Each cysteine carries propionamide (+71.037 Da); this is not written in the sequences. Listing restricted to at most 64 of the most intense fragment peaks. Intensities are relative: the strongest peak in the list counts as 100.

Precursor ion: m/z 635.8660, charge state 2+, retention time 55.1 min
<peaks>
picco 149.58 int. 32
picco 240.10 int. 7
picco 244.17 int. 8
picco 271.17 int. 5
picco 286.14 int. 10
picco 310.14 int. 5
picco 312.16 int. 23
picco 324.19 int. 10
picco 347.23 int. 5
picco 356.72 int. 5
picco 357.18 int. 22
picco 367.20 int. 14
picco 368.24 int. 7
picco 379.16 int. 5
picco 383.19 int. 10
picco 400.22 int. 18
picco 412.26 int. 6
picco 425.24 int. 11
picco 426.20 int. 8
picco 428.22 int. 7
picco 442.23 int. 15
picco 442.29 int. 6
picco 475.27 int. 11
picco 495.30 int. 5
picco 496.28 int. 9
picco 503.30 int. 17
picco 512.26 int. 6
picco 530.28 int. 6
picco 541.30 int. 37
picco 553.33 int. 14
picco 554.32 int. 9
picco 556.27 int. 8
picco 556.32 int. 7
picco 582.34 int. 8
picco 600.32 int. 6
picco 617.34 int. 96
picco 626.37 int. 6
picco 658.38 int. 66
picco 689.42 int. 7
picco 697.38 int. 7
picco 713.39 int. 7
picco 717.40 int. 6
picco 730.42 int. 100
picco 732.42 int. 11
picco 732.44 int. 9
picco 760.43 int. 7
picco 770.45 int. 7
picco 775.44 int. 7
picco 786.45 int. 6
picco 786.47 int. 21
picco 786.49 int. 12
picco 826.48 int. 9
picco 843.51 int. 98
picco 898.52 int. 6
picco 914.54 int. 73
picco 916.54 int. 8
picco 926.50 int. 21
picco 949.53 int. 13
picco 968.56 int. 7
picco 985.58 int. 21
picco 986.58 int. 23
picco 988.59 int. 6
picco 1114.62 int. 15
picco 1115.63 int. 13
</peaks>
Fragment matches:
503.30 → y4
617.34 → y5
730.42 → y6
843.51 → y7
914.54 → y8
985.58 → y9
1114.62 → y10
286.14 → b3
357.18 → b4
428.22 → b5
541.30 → b6
271.17 → y2-NH3
713.39 → y6-NH3
826.48 → y7-NH3
968.56 → y9-NH3
400.22 → a5
986.58 → y9 iso1
Suggested sequence: GVEAALINTNLR [99%]
Modifications: none
Elemental formula: C54H95N17O18
Monoisotopic mass: 1269.7041 Da
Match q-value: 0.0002
From protein: Long-chain fatty acid transport protein 4 (SLC27A4, Q6P1M0)
Location: 150-161
Protein's organism: Homo sapiens
Peptide ends: one end was not made by the enzyme
Residues whose order the peaks leave open: G1-V2, T9-R12

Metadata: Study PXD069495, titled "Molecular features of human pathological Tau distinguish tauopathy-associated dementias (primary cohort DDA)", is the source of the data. The material is from Homo sapiens. Recorded for this sample: material: cerebral cortex; clinical group: Alzheimer disease; extract: sarkosyl-insoluble fraction. Digestion: trypsin. Acquisition instrument: timsTOF Pro.